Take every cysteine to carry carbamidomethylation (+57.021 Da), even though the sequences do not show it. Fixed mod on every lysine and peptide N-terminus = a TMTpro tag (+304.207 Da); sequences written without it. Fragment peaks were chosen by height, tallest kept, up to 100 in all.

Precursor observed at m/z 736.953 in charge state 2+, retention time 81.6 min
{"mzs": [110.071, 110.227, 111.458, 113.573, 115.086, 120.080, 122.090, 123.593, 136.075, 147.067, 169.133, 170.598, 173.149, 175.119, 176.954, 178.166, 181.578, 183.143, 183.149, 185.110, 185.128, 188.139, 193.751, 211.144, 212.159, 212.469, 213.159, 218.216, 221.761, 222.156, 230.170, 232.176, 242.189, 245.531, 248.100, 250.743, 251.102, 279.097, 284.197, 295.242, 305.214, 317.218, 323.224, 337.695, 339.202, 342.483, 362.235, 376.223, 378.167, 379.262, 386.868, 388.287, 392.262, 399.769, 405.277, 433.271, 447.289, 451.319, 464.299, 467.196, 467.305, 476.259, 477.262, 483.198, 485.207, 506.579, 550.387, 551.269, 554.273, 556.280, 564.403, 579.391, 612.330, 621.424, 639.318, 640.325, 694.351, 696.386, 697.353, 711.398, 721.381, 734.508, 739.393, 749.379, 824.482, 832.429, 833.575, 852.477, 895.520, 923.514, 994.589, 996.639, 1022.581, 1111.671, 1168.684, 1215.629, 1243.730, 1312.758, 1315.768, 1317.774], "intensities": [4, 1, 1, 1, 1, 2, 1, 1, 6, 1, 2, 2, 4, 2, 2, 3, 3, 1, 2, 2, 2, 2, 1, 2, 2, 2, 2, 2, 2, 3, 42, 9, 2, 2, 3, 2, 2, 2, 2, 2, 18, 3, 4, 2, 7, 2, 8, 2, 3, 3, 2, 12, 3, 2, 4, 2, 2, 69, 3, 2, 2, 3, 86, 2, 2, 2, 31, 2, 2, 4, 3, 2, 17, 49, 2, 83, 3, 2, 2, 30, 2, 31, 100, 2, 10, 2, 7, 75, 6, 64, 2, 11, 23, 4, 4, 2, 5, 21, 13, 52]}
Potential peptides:
  GDYVLAVK (confidence 99%)
Modified residues: only the fixed ones
Chemical formula: C56[13C]14H115N11[15N]4O18
Bonds covered: 7 of 7
Source protein: Filamin-B (Flnb, Q80X90)
Residues: 2579-2586
Fragment assignments: Imm-Y (136.075) | int. LA (185.128) | int. VL (213.159) | int. DY-28 (251.102) | int. DY (279.097) | int. VLA (284.197) | whole tag (305.214) | b1 (362.235) | int. YVL (376.223) | int. DYV (378.167) | y1 (451.319) | b2 (477.262) | y2 (550.387) | a3 (612.330) | y3 (621.424) | b3 (640.325) | a4 (711.398) | b4-18 (721.381) | y4 (734.508) | b4 (739.393) | a5 (824.482) | y5 (833.575) | b5 (852.477) | a6 (895.520) | b6 (923.514) | a7 (994.589) | y6 (996.639) | b7 (1022.581) | y7 (1111.671)

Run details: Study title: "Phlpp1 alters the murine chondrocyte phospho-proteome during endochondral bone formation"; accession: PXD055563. Species sampled: Mus musculus. Sample conditions: material: chondrocytes; extract: total protein (unenriched); fraction: 09. Digestion protease: trypsin. Acquisition was done on Orbitrap Fusion Lumos.